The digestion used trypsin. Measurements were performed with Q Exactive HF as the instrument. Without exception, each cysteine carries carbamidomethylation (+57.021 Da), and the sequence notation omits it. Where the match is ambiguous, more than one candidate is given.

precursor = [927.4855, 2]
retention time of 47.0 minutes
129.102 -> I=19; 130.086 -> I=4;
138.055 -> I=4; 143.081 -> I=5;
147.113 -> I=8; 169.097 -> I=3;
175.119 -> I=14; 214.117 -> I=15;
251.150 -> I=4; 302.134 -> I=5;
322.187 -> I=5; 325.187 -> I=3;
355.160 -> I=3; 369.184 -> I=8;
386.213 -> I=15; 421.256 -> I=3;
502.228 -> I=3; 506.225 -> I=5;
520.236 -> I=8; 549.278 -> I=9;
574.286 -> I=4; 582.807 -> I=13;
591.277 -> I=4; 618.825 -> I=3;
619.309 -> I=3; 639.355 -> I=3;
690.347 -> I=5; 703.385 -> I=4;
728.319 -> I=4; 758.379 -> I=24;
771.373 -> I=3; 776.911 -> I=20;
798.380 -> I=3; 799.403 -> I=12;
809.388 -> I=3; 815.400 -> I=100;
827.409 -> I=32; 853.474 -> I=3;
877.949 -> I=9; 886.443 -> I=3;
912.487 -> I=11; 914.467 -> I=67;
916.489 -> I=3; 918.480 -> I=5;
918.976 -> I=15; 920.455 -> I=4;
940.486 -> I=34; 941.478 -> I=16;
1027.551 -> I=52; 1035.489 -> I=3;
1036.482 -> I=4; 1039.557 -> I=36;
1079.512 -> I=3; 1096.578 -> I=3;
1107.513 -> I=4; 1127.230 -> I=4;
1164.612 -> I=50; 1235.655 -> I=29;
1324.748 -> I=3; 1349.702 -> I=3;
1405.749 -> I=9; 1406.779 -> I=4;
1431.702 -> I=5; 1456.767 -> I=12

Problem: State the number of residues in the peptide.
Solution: Residue count: 18.

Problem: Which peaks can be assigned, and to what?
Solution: 169.097 = b2-H2O | 175.119 = y1 | 251.150 = HL internal | 302.134 = b3 | 322.187 = LAH internal | 369.184 = y3-NH3 | 386.213 = y3 | 421.256 = AHLV internal | 506.225 = b5 | 574.286 = y5 | 582.807 = y11 2+ | 619.309 = b6 | 690.347 = b7 | 703.385 = y14 2+ | 758.379 = y7 | 776.911 = y15 2+ | 798.380 = y8-NH3 | 809.388 = b8-H2O | 815.400 = y8 | 827.409 = b8 | 877.949 = y17 2+ | 912.487 = a9 | 914.467 = y9 | 918.480 = p-H2O 2+ | 918.976 = p-NH3 2+ | 940.486 = b9 | 1027.551 = y10 | 1039.557 = b10 | 1096.578 = b11 | 1164.612 = y11 | 1235.655 = y12 | 1349.702 = b14-H2O | 1405.749 = y14

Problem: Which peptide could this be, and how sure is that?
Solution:
1. VSDFGLAHLVGPSSTPNR [90%]

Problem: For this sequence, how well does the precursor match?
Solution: Theoretical m/z 927.4789; mass error +7.2 ppm.

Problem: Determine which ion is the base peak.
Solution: The identity of the m/z 815.400 peak is y8: the last 8 residues (GPSSTPNR), charge 1+.